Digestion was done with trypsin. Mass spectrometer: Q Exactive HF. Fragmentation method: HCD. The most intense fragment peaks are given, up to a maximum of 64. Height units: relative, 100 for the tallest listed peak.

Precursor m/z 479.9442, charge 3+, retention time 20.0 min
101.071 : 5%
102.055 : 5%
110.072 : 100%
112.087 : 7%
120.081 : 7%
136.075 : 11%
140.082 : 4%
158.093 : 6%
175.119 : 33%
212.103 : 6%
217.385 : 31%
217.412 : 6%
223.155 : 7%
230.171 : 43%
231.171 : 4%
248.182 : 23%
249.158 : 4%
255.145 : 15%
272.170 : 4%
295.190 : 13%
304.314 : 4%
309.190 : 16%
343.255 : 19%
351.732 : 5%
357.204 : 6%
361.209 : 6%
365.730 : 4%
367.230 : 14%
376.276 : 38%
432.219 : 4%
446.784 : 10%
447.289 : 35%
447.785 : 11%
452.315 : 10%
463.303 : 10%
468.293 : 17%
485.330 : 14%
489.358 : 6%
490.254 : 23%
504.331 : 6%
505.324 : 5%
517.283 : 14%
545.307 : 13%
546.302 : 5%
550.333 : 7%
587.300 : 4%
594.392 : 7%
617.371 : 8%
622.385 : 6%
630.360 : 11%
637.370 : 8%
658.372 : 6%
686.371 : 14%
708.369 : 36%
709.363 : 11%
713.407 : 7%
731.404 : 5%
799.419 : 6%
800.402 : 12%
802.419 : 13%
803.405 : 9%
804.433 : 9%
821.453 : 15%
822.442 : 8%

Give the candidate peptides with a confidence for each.
[TMT6plex]-LHHLYIQER [secure, 98%]

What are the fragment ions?
y(1) 175.119; y(3) 432.219; y(4) 545.307; y(5) 708.369; y(6) 821.453; b(1) 343.255; b(3) 617.371; b(3)(2+) 309.190; b(4)(2+) 365.730; y(1)-17 158.093; y(6)-17 804.433; a(2) 452.315; Q immonium 101.071; E immonium 102.055; H immonium 110.072; R-17 immonium 112.087; Y immonium 136.075; cleaved tag 230.171

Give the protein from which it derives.
Calpain-6 (Capn6, O88501), residues 436 to 444.

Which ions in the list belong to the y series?
y1, y3, y4, y5 and y6.

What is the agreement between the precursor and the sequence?
Theoretical m/z = 479.9437, thus error = +1.1 ppm.